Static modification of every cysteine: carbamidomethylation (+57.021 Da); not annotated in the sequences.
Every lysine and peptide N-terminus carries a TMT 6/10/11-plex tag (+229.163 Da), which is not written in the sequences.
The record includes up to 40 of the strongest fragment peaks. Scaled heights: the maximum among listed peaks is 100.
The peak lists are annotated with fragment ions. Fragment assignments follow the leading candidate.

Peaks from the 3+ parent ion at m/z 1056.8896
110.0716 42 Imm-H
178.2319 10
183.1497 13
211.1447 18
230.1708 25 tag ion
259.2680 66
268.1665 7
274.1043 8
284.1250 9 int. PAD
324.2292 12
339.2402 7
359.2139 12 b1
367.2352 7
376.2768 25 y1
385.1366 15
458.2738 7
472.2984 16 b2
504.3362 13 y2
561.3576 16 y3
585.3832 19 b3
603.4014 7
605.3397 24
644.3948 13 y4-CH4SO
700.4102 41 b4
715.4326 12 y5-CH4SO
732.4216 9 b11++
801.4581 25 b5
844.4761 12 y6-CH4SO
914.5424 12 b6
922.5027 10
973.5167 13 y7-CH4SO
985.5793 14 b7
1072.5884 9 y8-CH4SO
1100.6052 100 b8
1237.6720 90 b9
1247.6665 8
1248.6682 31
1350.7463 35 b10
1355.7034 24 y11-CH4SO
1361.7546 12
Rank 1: ELLN[Deamidated]TLADHLLANTPADVEEAM[Oxidation]GQK
Confidence: firm
Modified residues: deamidation on N4 and oxidation on M22; Monoisotopic mass: 3167.6426 Da; Matched intensity: 69%; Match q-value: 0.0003; Protein match: Elongation factor Ts (tsf, P80700)

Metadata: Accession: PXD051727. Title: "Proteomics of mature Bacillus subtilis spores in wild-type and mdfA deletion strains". The material is from Bacillus subtilis PY79. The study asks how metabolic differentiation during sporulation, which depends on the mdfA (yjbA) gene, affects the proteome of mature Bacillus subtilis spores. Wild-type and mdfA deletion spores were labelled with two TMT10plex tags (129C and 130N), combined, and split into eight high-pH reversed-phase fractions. Sample details: strain: PY79; material: mature spores; extract: high pH reversed-phase peptide fraction; fraction: 2. Digested with trypsin. What were the spectra measured on? Orbitrap Fusion.